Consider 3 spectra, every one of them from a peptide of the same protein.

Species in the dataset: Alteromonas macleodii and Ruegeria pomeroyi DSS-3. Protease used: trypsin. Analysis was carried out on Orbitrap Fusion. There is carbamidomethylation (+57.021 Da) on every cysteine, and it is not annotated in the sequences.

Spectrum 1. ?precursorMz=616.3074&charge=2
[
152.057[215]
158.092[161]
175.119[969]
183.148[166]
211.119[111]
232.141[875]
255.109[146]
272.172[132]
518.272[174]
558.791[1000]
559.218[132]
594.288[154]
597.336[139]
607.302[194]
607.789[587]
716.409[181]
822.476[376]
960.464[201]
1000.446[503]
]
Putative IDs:
* DRDEVVGNATR | 0.99
Ions assigned:
* 175.119 = y1 +R
* 518.272 = y5
* 716.409 = y7 +VV
* 960.464 = y9 +DE
* 558.791 = y10^2 +R
* 158.092 = y1-17
* 255.109 = b2-17
* 607.302 = parent-18^2
* 607.789 = parent-17^2

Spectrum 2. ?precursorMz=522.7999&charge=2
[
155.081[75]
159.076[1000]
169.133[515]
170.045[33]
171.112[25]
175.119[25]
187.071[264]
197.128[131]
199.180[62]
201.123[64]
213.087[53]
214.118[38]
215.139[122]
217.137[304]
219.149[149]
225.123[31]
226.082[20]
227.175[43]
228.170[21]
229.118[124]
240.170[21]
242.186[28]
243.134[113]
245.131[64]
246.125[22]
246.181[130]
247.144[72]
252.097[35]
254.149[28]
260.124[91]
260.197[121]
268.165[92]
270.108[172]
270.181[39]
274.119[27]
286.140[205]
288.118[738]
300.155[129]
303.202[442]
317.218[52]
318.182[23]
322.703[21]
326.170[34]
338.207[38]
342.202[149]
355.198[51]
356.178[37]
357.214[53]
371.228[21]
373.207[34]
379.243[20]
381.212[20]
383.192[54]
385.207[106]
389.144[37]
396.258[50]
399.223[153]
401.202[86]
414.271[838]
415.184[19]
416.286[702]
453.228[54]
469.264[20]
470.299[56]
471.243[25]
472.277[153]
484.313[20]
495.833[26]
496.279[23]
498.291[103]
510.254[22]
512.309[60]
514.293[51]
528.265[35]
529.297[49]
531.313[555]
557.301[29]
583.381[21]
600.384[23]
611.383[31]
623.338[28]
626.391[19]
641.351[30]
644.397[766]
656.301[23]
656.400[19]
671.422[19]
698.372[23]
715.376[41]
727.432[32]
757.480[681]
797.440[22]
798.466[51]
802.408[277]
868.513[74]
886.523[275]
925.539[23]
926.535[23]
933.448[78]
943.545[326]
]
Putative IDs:
* TGELLDLGVK | 0.99
Ions assigned:
* 246.181 = y2 +VK
* 303.202 = y3 +G
* 416.286 = y4 +L
* 531.313 = y5 +D
* 644.397 = y6 +L
* 322.703 = y6^2
* 757.480 = y7 +L
* 379.243 = y7^2
* 886.523 = y8 +E
* 943.545 = y9 +G
* 472.277 = y9^2
* 159.076 = b2 +TG
* 288.118 = b3 +E
* 401.202 = b4 +L
* 228.170 = y2-18
* 626.391 = y6-18
* 868.513 = y8-18
* 925.539 = y9-18
* 270.108 = b3-18
* 383.192 = b4-18
* 496.279 = b5-18
* 260.124 = a3
* 373.207 = a4
* 171.112 = int LG
* 187.071 = int GE
* 199.180 = int LL-28
* 201.123 = int LD-28
* 215.139 = int EL-28
* 225.123 = int EL-18
* 227.175 = int LL
* 229.118 = int LD
* 243.134 = int EL
* 270.181 = int LGV
* 286.140 = int DLG
* 300.155 = int GEL
* 342.202 = int LLD
* 385.207 = int DLGV
* 399.223 = int LDLG
* 471.243 = int ELLD
* 926.535 = y9-18 13C

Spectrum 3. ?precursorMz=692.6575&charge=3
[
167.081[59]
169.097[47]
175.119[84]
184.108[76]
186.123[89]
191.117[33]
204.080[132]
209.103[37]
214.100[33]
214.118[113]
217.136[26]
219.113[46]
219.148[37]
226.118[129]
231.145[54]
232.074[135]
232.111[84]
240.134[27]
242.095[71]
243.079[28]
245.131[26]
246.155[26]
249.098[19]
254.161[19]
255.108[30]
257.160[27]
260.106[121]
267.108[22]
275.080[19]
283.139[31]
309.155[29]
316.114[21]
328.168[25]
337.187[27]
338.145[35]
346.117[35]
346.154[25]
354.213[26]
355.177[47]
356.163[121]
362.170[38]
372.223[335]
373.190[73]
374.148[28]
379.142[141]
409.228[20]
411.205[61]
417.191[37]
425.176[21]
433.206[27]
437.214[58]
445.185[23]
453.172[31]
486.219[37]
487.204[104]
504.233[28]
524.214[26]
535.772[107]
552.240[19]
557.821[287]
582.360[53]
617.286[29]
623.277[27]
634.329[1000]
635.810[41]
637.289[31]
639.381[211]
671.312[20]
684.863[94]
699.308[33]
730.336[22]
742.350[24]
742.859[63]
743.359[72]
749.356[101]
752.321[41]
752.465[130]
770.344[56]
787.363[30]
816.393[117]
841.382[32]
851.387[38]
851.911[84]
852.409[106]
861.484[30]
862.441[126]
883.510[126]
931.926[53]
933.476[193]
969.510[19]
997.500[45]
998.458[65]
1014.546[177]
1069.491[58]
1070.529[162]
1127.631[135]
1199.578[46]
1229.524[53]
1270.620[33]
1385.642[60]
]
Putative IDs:
* GGVCAFVDAEHALDPQYAR | 0.99
Ions assigned:
* 175.119 = y1 +R
* 246.155 = y2 +A
* 634.329 = y5 +PQY
* 749.356 = y6 +D
* 862.441 = y7 +L
* 933.476 = y8 +A
* 1070.529 = y9 +H
* 535.772 = y9^2
* 1199.578 = y10 +E
* 1270.620 = y11 +A
* 635.810 = y11^2
* 1385.642 = y12 +D
* 742.859 = y13^2 +V
* 816.393 = y14^2 +F
* 851.911 = y15^2 +A
* 931.926 = y16^2 +C
* 214.118 = b3 +GGV
* 374.148 = b4 +C
* 445.185 = b5 +A
* 770.344 = b15^2
* 309.155 = y5-17^2
* 186.123 = a3
* 346.154 = a4
* 417.191 = a5
* 316.114 = int DAE
* 338.145 = int AEH
* 362.170 = int FVD
* 379.142 = int CAF
* 433.206 = int AFVD
* 437.214 = int HALD
* 453.172 = int DAEH
* 743.359 = y13^2 13C
* 852.409 = y15^2 13C

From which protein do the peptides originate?
Protein RecA (recA, Q5LRU0, Ruegeria pomeroyi).

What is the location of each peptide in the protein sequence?
GGVCAFVDAEHALDPQYAR (91-109), DRDEVVGNATR (237-247), TGELLDLGVK (275-284).

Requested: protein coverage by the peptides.
Sequence coverage is 12% (40 of 347 residues).